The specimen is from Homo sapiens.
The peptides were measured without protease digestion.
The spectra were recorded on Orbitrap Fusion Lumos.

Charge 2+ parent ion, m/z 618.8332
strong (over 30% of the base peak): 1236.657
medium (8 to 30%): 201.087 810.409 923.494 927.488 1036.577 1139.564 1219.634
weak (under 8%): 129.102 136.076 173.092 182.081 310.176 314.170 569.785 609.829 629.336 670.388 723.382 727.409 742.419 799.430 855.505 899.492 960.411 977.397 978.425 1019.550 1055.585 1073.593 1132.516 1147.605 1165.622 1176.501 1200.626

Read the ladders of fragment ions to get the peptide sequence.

Precursor m/z = 618.8332, charge = 2+, neutral mass = 1235.652 Da.

y ions: C-terminus first, starting mass water plus a proton (19.018):
y1 182.081: +163.063 = Y
y2 310.176: +128.095 = K
y ion 723.382: +413.206 = residues left unassigned
y ion 810.409: +87.027 = S
y ion 923.494: +113.085 = L/I
y ion 1036.577: +113.083 = L/I
y ion 1165.622: +129.045 = E
MH+ exceeds the last y ion by 71.04, corresponding to A

b series, reading in from the N-terminus, initial value a proton (1.007):
b2 201.087: +200.080 = a gap that could be A + E, or C + P
b3 314.170: +113.083 = L/I
b ion 670.388: +356.218 = residues left unassigned
b ion 799.430: +129.042 = E
b ion 927.488: +128.058 = Q
b ion 1055.585: +128.097 = K
The gap from the last b ion to the whole peptide (MH+, less water) is 163.06, which corresponds to Y

From b 670.388, y 723.382 and the neutral mass: 156.10 = R

The peptide assignment is AELLSREQKY, for which the calculated mass is 1235.651 Da. Telling L from I takes more than these masses.

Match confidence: 99%
Interpreted peaks: 136.076 -> imm Y, 173.092 -> a2+, 182.081 -> y1+, 201.087 -> b2+, 310.176 -> y2+, 314.170 -> b3+, 609.829 -> precursor-H2O++, 670.388 -> b6+, 723.382 -> y5+, 799.430 -> b7+, 810.409 -> y6+, 899.492 -> a8+, 923.494 -> y7+, 927.488 -> b8+, 1019.550 -> y8-NH3+, 1036.577 -> y8+, 1055.585 -> b9+, 1147.605 -> y9-H2O+, 1165.622 -> y9+, 1236.657 -> precursor+